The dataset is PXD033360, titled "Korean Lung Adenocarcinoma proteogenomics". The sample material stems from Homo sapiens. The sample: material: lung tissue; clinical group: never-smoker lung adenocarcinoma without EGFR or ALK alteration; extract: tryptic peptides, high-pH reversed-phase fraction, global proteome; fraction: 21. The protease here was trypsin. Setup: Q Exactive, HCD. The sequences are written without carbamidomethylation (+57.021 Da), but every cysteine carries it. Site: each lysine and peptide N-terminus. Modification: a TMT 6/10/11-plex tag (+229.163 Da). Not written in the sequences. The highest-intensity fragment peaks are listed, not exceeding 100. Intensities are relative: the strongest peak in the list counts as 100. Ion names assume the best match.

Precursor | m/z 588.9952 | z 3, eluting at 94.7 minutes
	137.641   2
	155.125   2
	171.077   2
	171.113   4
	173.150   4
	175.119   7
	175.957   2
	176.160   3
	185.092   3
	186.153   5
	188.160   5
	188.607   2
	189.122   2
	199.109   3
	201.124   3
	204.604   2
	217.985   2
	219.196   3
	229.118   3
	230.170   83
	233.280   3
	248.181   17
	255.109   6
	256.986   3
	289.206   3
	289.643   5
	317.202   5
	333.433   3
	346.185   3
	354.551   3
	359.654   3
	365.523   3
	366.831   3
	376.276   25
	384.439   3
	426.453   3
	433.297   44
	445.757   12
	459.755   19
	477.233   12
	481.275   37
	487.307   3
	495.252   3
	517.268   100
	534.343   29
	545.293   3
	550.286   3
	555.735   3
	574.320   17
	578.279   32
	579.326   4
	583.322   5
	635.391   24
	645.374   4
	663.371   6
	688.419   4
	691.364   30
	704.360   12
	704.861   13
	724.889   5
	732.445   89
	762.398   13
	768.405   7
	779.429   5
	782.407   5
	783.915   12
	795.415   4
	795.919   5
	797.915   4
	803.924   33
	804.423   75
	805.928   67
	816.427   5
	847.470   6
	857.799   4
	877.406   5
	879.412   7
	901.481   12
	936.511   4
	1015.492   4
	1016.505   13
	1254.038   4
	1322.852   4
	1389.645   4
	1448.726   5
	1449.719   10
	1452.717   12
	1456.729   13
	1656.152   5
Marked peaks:
- 376.276: y1+ +K
- 433.297: y2+ +G
- 534.343: y3+ +T
- 635.391: y4+ +T
- 732.445: y5+ +P
- 847.470: y6+ +D
- 724.889: y11++
- 317.202: b1+ +S
- 477.233: b2+ +C
- 578.279: b3+ +T
- 691.364: b4+ +L
- 762.398: b5+ +A
- 459.755: b6++ +R
- 517.268: b7++ +D
- 901.481: b6-NH3+
- 1016.505: b7-NH3+
- 289.206: a1+
- 550.286: a3+
- 663.371: a4+
- 583.322: precursor-NH3+++
- 171.113: int(PT-CO)
- 199.109: int(PT)
- 230.170: intact tag
Top hit: SCTLARDPTTGK (99%)
Modified residues: only the fixed ones
Formula: C68[13C]8H131N19[15N]2O24S
Precursor mass error: +1.8 ppm
Intensity explained: 52%
Backbone bonds with an ion: 11 of 11
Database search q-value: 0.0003
Protein: Poly(U)-binding-splicing factor PUF60 (PUF60, Q9UHX1)
Residues: 254-265
Species: Homo sapiens
Measured neutral mass: 1763.964 Da
Residues whose order the peaks leave open: none